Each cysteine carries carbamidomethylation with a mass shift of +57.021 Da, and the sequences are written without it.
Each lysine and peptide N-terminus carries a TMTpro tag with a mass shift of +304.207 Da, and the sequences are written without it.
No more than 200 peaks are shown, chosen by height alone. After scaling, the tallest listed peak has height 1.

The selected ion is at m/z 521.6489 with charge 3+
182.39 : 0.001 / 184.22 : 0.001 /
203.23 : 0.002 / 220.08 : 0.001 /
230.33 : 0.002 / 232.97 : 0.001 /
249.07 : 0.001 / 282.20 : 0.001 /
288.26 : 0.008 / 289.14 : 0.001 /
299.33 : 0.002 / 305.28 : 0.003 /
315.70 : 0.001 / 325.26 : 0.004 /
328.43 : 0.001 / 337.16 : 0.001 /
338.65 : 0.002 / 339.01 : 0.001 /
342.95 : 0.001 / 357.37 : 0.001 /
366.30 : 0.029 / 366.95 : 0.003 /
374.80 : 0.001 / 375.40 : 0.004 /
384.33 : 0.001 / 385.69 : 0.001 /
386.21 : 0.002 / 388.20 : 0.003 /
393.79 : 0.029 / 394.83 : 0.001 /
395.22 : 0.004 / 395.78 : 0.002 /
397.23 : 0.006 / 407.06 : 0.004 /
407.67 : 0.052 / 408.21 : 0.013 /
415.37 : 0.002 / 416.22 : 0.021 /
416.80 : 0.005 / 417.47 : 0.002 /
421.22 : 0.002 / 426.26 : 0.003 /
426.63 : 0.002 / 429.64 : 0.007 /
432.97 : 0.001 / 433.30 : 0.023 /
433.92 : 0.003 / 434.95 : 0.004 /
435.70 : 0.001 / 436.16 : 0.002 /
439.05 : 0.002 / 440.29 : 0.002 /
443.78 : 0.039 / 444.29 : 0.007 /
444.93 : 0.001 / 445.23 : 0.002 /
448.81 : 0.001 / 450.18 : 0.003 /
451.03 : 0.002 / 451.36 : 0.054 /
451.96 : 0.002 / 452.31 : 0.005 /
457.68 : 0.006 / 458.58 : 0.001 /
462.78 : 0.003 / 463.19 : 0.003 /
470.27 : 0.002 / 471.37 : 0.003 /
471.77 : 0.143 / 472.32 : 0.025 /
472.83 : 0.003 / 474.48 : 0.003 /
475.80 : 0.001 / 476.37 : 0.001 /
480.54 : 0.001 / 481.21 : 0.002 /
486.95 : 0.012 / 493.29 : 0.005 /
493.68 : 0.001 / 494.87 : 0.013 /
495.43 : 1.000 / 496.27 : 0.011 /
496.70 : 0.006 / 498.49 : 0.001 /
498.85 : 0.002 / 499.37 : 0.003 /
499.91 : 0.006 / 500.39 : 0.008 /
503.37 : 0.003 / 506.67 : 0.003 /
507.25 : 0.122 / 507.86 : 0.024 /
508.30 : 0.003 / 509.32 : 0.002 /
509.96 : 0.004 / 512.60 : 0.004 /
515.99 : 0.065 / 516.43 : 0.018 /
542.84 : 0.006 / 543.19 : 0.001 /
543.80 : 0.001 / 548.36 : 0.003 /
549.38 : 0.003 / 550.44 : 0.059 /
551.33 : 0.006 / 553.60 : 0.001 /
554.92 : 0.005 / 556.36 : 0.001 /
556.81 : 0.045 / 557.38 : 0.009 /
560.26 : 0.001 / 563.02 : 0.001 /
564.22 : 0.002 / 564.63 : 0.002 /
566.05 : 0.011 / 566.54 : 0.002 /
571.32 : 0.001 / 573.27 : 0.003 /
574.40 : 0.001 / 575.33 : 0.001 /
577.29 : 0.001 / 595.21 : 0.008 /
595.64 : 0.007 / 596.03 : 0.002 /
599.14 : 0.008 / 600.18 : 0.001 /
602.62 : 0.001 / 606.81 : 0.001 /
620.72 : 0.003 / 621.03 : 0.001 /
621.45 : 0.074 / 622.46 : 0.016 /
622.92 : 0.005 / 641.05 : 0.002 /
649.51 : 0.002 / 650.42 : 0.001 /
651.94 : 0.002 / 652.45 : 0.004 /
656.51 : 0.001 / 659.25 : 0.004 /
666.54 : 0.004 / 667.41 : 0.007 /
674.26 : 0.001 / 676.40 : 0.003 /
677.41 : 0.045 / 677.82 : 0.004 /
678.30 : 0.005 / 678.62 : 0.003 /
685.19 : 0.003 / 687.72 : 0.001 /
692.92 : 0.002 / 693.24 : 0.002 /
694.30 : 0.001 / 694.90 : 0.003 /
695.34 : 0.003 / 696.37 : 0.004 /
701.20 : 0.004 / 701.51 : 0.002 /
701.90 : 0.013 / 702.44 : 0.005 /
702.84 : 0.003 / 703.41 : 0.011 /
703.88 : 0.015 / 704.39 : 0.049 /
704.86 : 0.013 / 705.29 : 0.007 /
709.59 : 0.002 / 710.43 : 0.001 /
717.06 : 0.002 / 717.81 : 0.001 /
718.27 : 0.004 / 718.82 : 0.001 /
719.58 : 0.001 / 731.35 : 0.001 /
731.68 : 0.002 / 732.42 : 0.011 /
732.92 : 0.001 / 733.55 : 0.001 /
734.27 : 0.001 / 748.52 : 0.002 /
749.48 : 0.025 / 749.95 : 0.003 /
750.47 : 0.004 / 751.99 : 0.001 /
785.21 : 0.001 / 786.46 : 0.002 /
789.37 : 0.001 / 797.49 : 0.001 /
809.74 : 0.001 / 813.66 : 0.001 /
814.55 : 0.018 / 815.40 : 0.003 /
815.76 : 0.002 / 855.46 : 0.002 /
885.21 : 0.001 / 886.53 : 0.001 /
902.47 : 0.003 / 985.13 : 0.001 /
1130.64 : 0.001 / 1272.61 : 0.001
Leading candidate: QPFHQAVK
Certainty: 99%
Lower-ranked matches: nothing close
Mods: only the fixed ones
Explained intensity: 29%
Taxon: Streptomyces formicae
Precursor neutral mass: 1561.925 Da
Stretches of unproven order: Q1-F3
Peak labels: y4-H2O(2+) = 366.30, b4(2+) = 407.67, y5(2+) = 443.78, y1 = 451.36, b5(2+) = 471.77, b6(2+) = 507.25, precursor-H2O(3+) = 515.99, y2 = 550.44, y2 M+1 = 551.33, y3 = 621.45, y3 M+1 = 622.46, b3 = 677.41, y4 = 749.48

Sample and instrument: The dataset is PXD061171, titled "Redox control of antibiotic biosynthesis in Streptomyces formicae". Sample: Streptomyces formicae. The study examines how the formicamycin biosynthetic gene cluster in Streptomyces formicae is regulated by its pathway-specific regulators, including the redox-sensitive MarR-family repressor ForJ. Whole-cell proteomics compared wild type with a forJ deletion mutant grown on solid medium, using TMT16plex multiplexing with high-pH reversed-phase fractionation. Conditions of this sample: material: whole-cell biomass; medium: SFM agar; time: 5 days growth. The enzyme used for digestion was trypsin. For these measurements the instrument was Orbitrap Eclipse and fragmentation was done by CID. The fragment scans are low resolution (about ±0.5 m/z).